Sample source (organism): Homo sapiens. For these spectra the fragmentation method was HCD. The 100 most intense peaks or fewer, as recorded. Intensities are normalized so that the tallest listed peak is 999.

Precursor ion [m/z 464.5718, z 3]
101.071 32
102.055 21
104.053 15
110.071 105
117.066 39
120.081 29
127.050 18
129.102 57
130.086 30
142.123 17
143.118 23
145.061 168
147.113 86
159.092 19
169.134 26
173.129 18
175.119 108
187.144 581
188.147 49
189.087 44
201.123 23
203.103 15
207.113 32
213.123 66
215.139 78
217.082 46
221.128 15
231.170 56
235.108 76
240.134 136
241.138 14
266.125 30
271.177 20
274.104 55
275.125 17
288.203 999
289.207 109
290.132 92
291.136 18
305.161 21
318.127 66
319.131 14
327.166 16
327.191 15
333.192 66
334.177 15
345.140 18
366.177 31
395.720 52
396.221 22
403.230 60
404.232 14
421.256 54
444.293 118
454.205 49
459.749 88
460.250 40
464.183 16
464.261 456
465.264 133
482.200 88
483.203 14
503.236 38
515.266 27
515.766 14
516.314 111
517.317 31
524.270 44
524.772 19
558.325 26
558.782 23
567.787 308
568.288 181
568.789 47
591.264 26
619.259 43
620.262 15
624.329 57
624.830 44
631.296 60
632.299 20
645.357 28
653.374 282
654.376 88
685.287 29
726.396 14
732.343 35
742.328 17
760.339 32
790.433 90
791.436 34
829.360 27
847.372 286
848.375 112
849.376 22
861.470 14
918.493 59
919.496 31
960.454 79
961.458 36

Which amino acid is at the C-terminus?
Arginine, symbol R.

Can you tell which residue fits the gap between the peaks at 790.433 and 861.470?
Gap of 71.037 observed, consistent with residue mass 71.037 for alanine (A).

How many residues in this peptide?
12 residues long.

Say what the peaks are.
imm. E (102.055); imm. H (110.071); a1 (117.066); b1 (145.061); internal-IS-28 (173.129); y1 (175.119); internal-SE-28 (189.087); internal-IS (201.123); internal-SE (217.082); b2-18 (240.134); b2-18+i (241.138); internal-GAH (266.125); y2-17 (271.177); internal-SEG (274.104); internal-HH (275.125); y2 (288.203); y2+i (289.207); b3-18 (327.166); y5^2 (327.191); internal-SEGA (345.140); internal-HLD (366.177); y6^2 (395.720); y6^2+i (396.221); y3 (403.230); y3+i (404.232); y8^2 (459.749); y8^2+i (460.250); internal-HHLD (503.236); y9-18^2 (515.266); y9-18^2+i (515.766); y4 (516.314); y4+i (517.317); y9^2 (524.270); y9^2+i (524.772); y10-18^2 (558.782); y10^2 (567.787); y10^2+i (568.288); y10^2+2i (568.789); y11^2 (624.329); y11^2+i (624.830); y5 (653.374); y5+i (654.376); y6 (790.433); y6+i (791.436); y7 (861.470); y8 (918.493); y8+i (919.496)

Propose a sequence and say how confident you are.
[Carbamyl]-TISEGAHHLDLR
Probability: 0.99

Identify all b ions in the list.
b1.